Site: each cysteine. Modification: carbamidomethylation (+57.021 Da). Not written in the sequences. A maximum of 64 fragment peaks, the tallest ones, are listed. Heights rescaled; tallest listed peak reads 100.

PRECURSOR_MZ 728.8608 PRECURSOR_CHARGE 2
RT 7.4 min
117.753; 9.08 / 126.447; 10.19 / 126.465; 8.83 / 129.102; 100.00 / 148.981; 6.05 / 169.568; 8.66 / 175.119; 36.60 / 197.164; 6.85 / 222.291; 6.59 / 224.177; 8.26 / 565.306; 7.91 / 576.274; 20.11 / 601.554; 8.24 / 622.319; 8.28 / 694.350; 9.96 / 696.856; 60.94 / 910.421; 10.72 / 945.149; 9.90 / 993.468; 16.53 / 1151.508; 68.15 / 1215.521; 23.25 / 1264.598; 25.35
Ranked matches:
* KLSAM[Oxidation]ESEFKDR (fairly confident, 90%)
Modified residues: oxidation on M5
Precursor error: +2.9 ppm
Bonds covered: 5 of 11
Source protein: Amidophosphoribosyltransferase (SMACR_04380, A0A8S8ZJQ4)
Position in protein: 360-371
Protein's organism: Sordaria macrospora
Order taken from the database: K1-L2, S3-M5, E6-S7, F9-D11
Interpreted peaks:
m/z 175.119: y1
m/z 224.177: b2-H2O
m/z 565.306: y4
m/z 694.350: y5
m/z 696.856: precursor-CH4SO^2+
m/z 910.421: y7
m/z 1215.521: y10

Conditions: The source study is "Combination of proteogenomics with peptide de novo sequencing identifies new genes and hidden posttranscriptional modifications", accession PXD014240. The sample was sourced from Sordaria macrospora. Experimental condition: strain: R19027 (wild type); genotype: wild type; genome: PRJNA391581; material: mycelium; time: 7 days; medium: BMM liquid medium; method: trypsin digestion, pH 8. Protease: trypsin.